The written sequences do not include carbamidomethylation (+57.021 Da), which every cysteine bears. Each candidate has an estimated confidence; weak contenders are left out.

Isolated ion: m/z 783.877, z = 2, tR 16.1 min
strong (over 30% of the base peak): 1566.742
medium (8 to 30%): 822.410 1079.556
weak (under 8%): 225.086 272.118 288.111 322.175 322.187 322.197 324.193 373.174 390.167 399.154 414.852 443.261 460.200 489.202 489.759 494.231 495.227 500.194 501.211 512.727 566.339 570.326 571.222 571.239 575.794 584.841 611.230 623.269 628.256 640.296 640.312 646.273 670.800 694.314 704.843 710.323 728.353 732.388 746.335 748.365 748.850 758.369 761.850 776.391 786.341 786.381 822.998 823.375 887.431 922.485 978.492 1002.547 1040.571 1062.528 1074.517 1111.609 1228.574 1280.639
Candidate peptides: {"ASEEATGVKAEGDFR": 0.99}
Chemical formula: C65H103N19O26
Matched intensity: 71%
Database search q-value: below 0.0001
Protein: Alanine--tRNA ligase (alaS, Q57CU0)
Order taken from the database: G12-D13, F14-R15
Fragment matches: y_2 322.187 | b_4-18 399.154 | y_9^2+ 489.759 | y_4 494.231 | b_6-18 571.239 | y_11^2+ 575.794 | y_5 623.269 | b_7-18 628.256 | y_12^2+ 640.312 | b_7 646.273 | y_6 694.314 | y_13^2+ 704.843 | y_14^2+ 748.365 | y_7 822.410 | y_9 978.492 | y_10-17 1062.528 | y_10 1079.556 | prec 1566.742

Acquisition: The analysed material came from Brucella abortus. Recorded for this sample: material: cell lysate; extract: Strep-tag affinity pull-down of MpcA (MagStrep XT beads). The digestion used trypsin. Instrument of acquisition: timsTOF Pro.